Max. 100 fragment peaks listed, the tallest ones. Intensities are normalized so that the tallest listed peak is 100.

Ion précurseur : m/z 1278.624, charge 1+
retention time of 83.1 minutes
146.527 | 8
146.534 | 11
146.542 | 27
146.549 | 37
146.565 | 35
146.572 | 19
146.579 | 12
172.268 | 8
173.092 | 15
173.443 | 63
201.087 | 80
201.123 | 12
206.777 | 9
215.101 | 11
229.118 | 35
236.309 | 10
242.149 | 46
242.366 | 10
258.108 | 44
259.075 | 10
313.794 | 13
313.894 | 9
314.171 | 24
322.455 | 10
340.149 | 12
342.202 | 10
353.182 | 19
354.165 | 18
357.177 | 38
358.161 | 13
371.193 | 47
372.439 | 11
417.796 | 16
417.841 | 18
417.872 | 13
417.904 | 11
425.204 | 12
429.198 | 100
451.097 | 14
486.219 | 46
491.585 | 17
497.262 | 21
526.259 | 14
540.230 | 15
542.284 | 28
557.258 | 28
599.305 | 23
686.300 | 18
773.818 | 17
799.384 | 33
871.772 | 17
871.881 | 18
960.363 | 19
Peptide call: AEIDLQELQGY (95%)
Mods: none; Molecular formula: C56H87N13O21; Calculated mass: 1277.6139 Da; Share of listed intensity explained: 38%; From protein: Anaphase-promoting complex subunit 2 (ANAPC2, Q9UJX6); Position in protein: 788-798; Species: Homo sapiens; Precursor neutral mass: 1277.617 Da; Stretches of unproven order: A1-E2, Q6-E7, L8-Y11
Matched peaks:
m/z 429.198: b4
m/z 201.087: b2
m/z 371.193: internal-LQE
m/z 486.219: internal-DLQE
m/z 357.177: internal-DLQ
m/z 799.384: b7
m/z 542.284: b5
m/z 314.171: b3
m/z 353.182: internal-LQE-H2O
m/z 173.092: a2
m/z 358.161: internal-EID
m/z 340.149: internal-EID-H2O
m/z 342.202: internal-IDL

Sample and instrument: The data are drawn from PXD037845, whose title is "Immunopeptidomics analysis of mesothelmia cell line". The sample comes from Homo sapiens. No protease was added before measurement. Spectrometer: Orbitrap Fusion.